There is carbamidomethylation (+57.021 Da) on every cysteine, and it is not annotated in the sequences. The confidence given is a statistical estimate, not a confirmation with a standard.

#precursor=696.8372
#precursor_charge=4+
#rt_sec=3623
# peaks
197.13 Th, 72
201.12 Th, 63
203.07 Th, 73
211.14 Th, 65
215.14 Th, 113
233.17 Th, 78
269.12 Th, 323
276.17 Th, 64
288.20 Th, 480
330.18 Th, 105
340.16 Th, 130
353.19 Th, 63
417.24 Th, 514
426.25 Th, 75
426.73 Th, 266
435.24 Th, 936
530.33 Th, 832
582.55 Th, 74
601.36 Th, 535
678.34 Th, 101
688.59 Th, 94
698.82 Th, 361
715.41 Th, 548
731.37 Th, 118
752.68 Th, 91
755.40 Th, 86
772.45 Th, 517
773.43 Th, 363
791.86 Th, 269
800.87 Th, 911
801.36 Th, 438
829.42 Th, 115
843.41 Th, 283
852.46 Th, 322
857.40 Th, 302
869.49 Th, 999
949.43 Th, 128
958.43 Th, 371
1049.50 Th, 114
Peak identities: y_2 +IR = 288.20; y_3 +E = 417.24; y_4 +I = 530.33; y_5 +A = 601.36; y_6 +N = 715.41; y_8 +PG = 869.49; y_8 2+ = 435.24; y_19 2+ = 1049.50; b_2 +K[+114.0429]S = 330.18; b_11 2+ = 698.82; b_13 2+ +FG = 800.87; b_14 2+ +I = 857.40; b_16 2+ +SD = 958.43; y_7-NH3 = 755.40; y_8-NH3 = 852.46; y_8-NH3 2+ = 426.73; b_13-H2O 2+ = 791.86; b_16-H2O 2+ = 949.43; int SI = 201.12; int SD = 203.07; int PGN = 269.12; int PGNA = 340.16
Suggested sequence: K[+114.0429]SIDEDNLHTEFGISDPGNAIEIR (0.90)
Modifications: a diglycine remnant of ubiquitin on K1
Elemental formula: C118H186N34O44
Theoretical neutral mass: 2783.3362 Da
Precursor mass error: -5.9 ppm
Bond coverage: 11 of 23
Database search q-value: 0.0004
Observed mass: 2783.320 Da
Residues whose order the peaks leave open: K1-S2, I3-E5, D6-E11, F12-G13, S15-D16, P17-G18, I23-R24

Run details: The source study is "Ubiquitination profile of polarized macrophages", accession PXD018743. The biological source of the sample is Mus musculus. The study profiles protein ubiquitination in mouse macrophages polarized by different stimuli. Macrophages treated with PBS (control), LPS (pro-inflammatory) or IL-4 (alternative stimulation) were subjected to ubiquitin-remnant (K-ε-GG) peptide enrichment and label-free LC-MS/MS, one run per condition. Experimental condition: material: macrophages; treatment: lipopolysaccharide; extract: K-ε-GG ubiquitin remnant peptide enrichment. Protein digestion was performed with trypsin. Note that the data were acquired on Q Exactive with HCD fragmentation.